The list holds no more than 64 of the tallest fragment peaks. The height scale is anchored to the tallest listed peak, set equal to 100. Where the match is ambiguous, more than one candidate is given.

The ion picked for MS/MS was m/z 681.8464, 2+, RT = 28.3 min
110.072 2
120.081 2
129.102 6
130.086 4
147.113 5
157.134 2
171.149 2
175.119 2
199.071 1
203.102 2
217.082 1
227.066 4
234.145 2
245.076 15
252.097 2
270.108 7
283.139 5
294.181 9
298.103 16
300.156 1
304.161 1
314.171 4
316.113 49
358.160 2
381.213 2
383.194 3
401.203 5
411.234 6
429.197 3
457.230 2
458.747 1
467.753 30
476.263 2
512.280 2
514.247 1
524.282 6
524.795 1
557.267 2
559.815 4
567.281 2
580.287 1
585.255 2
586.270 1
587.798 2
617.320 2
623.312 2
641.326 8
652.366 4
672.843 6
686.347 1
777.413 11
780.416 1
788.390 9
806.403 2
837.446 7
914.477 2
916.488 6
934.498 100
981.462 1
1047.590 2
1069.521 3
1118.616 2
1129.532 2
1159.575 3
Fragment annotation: 147.11 [y1+]; 294.18 [y2+]; 652.37 [y5+]; 837.45 [y7+]; 934.50 [y8+]; 467.75 [y8++]; 1047.59 [y9+]; 1118.62 [y10+]; 559.82 [y10++]; 245.08 [b2+]; 316.11 [b3+]; 429.20 [b4+]; 1069.52 [b10+]; 129.10 [y1-H2O+]; 130.09 [y1-NH3+]; 916.49 [y8-H2O+]; 458.75 [y8-H2O++]; 227.07 [b2-H2O+]; 298.10 [b3-H2O+]; 217.08 [a2+]; 401.20 [a4+]; 672.84 [parent-H2O++]; 283.14 [PGQ internal]; 300.16 [DAL internal]; 411.23 [PGQK internal]; 512.28 [PGQKT internal]; 641.33 [PGQKTE internal]; 120.08 [imm F]
Match: EDALPGQKTEFK (prob. 0.99)
PTMs: none | Monoisotopic mass: 1361.6827 Da | Source protein: Basigin (BSG, P35613)

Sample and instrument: Source species: Homo sapiens. Proteolysis: trypsin. Precursors were fragmented using HCD.